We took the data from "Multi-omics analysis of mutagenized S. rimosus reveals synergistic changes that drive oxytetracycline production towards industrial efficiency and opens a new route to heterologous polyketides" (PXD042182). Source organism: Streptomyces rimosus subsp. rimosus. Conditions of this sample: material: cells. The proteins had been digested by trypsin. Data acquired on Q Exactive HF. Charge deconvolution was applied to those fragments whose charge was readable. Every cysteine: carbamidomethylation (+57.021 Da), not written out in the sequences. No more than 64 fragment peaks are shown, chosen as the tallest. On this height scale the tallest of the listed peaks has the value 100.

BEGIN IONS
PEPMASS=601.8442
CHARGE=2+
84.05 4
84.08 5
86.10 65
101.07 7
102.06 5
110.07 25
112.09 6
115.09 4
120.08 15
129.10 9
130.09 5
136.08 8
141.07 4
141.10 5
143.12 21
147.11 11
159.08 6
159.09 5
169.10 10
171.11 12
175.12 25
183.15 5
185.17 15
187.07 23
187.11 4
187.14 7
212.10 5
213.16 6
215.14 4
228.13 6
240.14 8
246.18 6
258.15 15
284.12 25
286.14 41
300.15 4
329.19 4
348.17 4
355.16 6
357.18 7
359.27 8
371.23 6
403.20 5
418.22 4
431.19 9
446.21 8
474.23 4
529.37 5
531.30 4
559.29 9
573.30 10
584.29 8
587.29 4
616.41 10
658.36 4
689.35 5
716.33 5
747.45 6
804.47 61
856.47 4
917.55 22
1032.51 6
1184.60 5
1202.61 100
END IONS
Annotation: 147.11 = y1 +K | 246.18 = y2 +V | 359.27 = y3 +L | 529.37 = y5 +GL | 616.41 = y6 +S | 747.45 = y7 +M | 804.47 = y8 +G | 917.55 = y9 +I | 187.07 = b2 +AD | 286.14 = b3 +V | 587.29 = b6 +IGM | 129.10 = y1-18 | 130.09 = y1-17 | 159.08 = a2 | 258.15 = a3 | 559.29 = a6 | 371.23 = internal-SGLL | 84.08 = imm K-17 | 86.10 = imm L/I
Suggested sequence: ADVIGMSGLLVK, 0.99
Molecular formula: C53H95N13O16S | Calculated mass: 1201.6740 Da | Mass error: -0.2 ppm | Matched intensity: 41% | Backbone bonds with an ion: 9 of 11 | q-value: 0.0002 | From protein: Methionine synthase (metH, A0ABY3Z9Q1) | Order not fixed by the main ion series: A1-D2, G8-L9